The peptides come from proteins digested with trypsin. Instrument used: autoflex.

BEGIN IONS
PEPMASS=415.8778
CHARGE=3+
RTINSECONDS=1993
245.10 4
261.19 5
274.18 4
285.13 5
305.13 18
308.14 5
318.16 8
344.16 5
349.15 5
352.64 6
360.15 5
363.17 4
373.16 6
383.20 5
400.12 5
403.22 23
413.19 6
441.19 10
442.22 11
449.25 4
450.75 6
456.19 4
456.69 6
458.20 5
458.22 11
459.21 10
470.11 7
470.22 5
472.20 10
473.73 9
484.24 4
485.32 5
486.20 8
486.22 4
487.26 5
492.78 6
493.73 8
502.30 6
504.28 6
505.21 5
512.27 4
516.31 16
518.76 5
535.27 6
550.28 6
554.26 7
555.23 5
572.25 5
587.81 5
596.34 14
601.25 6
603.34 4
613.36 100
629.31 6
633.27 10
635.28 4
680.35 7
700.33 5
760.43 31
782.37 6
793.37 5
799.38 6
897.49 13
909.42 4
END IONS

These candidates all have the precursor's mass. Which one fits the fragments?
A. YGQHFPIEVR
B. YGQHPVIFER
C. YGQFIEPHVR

Option A: YGQHFPIEVR.

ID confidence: near certain
Marked peaks: 274.18 y2 +VR; 403.22 y3 +E; 516.31 y4 +I; 613.36 y5 +P; 760.43 y6 +F; 897.49 y7 +H; 449.25 y7++; 486.20 b4; 633.27 b5 +F; 596.34 y5-NH3; 285.13 internal HF; 413.19 internal QHF